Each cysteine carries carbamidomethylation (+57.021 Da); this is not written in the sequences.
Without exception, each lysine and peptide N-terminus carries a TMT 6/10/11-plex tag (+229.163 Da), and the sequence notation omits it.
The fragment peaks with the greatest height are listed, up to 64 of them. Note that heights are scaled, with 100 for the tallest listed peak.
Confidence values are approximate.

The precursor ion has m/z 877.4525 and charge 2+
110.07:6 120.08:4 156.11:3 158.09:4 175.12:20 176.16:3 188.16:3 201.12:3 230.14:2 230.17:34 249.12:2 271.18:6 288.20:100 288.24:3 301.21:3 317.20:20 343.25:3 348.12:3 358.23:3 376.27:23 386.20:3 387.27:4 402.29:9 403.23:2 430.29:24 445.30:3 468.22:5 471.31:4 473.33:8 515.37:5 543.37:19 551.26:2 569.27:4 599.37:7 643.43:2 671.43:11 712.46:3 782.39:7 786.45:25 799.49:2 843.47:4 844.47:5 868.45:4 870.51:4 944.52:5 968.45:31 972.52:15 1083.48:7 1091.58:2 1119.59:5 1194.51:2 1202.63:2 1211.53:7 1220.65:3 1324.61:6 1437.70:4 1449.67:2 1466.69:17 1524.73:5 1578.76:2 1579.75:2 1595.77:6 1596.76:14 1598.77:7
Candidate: SLLQDGEFTMDLR (very strong)
Modified residues: only the fixed ones
Theoretical neutral mass: 1752.8919 Da
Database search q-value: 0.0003
Source protein: Profilin-1 (Pfn1, P62962)
Residues: 77-89
Organism: Mus musculus
Neutral mass: 1752.890 Da
Annotated peaks: 120.08: imm. F; 158.09: y1-17; 175.12: y1; 230.17: whole tag; 249.12: int. FT; 271.18: y2-17; 288.20: y2; 317.20: b1; 348.12: int. TMD; 386.20: y3-17; 402.29: a2; 403.23: y3; 430.29: b2; 515.37: a3; 543.37: b3; 643.43: a4; 671.43: b4; 782.39: y6; 786.45: b5; 843.47: b6; 868.45: p-18^2; 944.52: a7; 968.45: y8; 972.52: b7; 1083.48: y9; 1119.59: b8; 1194.51: y10-17; 1202.63: b9-18; 1211.53: y10; 1220.65: b9; 1324.61: y11; 1437.70: y12; 1449.67: b11-17; 1466.69: b11

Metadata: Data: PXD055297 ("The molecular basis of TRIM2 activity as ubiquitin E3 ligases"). The study's record names Homo sapiens and Mus musculus. The study identifies ubiquitination substrates of the E3 ligase TRIM2 with ubiquitin-specific proximity labelling and TMT proteomics in transfected HEK293-T cells, maps TMEM106B ubiquitination sites and interactors, and profiles the full proteome of wild type versus TRIM2/TRIM3 double knockout mouse stem cell-derived neurons. Sample details: method: TMT isobaric labelling, high pH reversed-phase fractionation, nanoLC-MS/MS DDA; fraction: fraction 11. Proteins were cut into peptides with trypsin. Fragmentation used: HCD.